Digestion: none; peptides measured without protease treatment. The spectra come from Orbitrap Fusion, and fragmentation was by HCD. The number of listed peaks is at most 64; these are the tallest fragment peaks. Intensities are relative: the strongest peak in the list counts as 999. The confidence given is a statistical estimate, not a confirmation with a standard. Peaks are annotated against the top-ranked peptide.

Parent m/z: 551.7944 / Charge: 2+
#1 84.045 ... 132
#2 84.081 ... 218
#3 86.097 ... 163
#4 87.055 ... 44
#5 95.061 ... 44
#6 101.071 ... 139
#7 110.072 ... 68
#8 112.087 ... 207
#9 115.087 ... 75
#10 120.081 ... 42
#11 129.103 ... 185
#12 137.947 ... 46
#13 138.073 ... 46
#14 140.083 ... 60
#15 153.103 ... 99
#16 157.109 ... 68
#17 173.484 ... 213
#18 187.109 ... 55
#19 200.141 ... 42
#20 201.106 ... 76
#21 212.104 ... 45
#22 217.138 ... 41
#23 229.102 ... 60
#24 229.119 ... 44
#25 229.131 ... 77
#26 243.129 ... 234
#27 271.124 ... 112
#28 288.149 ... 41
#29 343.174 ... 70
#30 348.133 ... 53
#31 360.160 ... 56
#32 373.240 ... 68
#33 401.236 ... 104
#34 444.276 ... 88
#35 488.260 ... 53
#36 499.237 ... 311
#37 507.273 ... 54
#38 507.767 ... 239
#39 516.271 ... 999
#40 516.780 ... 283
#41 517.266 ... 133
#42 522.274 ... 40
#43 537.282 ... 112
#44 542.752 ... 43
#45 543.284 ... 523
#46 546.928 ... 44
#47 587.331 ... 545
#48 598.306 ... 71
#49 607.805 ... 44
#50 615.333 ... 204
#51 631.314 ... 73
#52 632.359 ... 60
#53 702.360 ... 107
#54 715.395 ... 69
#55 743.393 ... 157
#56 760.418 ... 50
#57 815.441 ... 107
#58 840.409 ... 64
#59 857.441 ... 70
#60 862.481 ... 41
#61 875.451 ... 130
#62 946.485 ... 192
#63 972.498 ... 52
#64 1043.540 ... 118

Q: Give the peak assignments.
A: immonium Q-17 (84.045), immonium L/I (86.097), immonium N (87.055), immonium Q (101.071), immonium R-17 (112.087), y2-17 (229.131), b2-17 (271.124), b2 (288.149), y3-17 (343.174), int. MID (360.160), a3 (373.240), b3 (401.236), y4 (488.260), b4-17 (499.237), b8^2 (507.273), parent-17^2 (543.284), y5 (587.331), b5-17 (598.306), b5 (615.333), y6 (702.360), a6 (715.395), b6 (743.393), y7 (815.441), b7-17 (840.409), b7 (857.441), y8 (946.485)

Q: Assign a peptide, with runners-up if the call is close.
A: RMIDVQNRA
Match confidence: secure, 99%

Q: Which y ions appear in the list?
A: y4, y5, y6, y7 and y8.

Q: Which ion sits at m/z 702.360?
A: m/z 702.360 is assigned as y6, that is, the last 6 residues (DVQNRA), charge 1+.

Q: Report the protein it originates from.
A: GDP-L-fucose synthase (GFUS, Q13630), residues 148 to 156.

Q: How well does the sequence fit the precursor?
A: The theoretical m/z is 551.7929, which gives an error of +2.7 ppm.